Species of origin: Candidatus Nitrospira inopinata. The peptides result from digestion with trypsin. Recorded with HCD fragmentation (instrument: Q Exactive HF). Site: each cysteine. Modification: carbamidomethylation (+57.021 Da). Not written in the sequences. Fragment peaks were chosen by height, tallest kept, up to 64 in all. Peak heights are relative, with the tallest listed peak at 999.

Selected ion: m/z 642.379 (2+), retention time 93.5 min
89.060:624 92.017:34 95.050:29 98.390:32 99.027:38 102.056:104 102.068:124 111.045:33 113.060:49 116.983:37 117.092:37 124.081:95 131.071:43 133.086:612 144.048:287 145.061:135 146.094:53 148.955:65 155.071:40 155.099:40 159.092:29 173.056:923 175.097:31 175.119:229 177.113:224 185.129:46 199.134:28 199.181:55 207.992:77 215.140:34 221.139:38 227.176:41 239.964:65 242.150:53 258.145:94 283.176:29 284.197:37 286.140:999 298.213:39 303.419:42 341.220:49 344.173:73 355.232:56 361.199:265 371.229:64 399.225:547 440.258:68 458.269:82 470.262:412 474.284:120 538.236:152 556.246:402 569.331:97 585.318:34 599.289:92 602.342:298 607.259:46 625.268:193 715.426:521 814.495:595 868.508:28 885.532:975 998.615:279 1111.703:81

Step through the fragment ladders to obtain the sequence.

The precursor has m/z 642.379 and charge 2+, which gives a neutral mass of 1282.743 Da.

y series, reading in from the C-terminus, initial value water plus a proton (19.018):
y1 175.119: +156.101 = R
y2 361.199: +186.080 = W
y3 474.284: +113.085 = L/I
y4 602.342: +128.058 = Q
y5 715.426: +113.084 = L/I
y6 814.495: +99.069 = V
y7 885.532: +71.037 = A
y8 998.615: +113.083 = L/I
y9 1111.703: +113.088 = L/I
Delta (MH+ - last y): 172.05 = maybe D + G; order not shown

The b ions, taken from the N-terminus, build up from a proton (1.007):
b? 173.056: +172.049 = maybe D + G; order not shown
b? 286.140: +113.084 = L/I
b? 399.225: +113.085 = L/I
b? 470.262: +71.037 = A
b? 569.331: +99.069 = V

Reading, N- to C-terminus: <gap 172.049>LLAVLQLWR (unresolved stretches are given as masses). Any L could be I.

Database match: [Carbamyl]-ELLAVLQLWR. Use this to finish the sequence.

172.049 = [Carbamyl]-E (calculated 172.048)
Whole peptide: calculated 1282.740 Da, measured 1282.743.

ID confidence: 0.90
Peak labels:
Imm-E: 102.06
a(1): 145.06
Imm-W: 159.09
b(1): 173.06
y(1): 175.12
int(LA): 185.13
int(LL-CO): 199.18
int(LL): 227.18
int(LQ): 242.15
a(2): 258.15
int(LAV): 284.20
b(2): 286.14
int(LLA): 298.21
int(VLQ): 341.22
y(2)-NH3: 344.17
int(LQL): 355.23
y(2): 361.20
a(3): 371.23
b(3): 399.23
b(4): 470.26
y(3): 474.28
b(5): 569.33
y(4)-NH3: 585.32
y(4): 602.34
y(5): 715.43
y(6): 814.50
y(7)-NH3: 868.51
y(7): 885.53
y(8): 998.62
y(9): 1111.70